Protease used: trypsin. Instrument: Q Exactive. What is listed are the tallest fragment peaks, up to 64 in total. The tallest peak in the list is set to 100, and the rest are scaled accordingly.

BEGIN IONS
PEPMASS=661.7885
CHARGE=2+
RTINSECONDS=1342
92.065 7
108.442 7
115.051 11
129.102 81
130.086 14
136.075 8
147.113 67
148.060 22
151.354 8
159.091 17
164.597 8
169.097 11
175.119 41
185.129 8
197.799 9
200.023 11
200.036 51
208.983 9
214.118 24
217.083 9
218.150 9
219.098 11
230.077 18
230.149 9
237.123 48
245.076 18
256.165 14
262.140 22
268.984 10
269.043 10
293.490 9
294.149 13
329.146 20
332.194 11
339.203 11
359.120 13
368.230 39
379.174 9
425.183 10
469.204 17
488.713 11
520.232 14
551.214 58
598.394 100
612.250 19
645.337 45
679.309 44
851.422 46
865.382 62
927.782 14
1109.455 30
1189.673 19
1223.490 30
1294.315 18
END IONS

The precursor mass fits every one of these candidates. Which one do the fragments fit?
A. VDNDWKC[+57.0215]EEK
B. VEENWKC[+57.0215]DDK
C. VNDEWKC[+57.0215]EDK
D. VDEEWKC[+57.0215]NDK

Pick C, VNDEWKC[+57.0215]EDK. Matching the b and y ions to the spectrum gives 4 for A, 4 for B, 10 for C and 4 for D.

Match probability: 0.99
Ion assignments:
* 129.102 = y1-H2O
* 130.086 = y1-NH3
* 147.113 = y1
* 159.091 = imm. W
* 214.118 = b2
* 262.140 = y2
* 329.146 = b3
* 359.120 = int NDE
* 488.713 = y7-H2O 2+
* 551.214 = y4
* 612.250 = y9 2+
* 679.309 = y5
* 865.382 = y6
* 1109.455 = y8
* 1223.490 = y9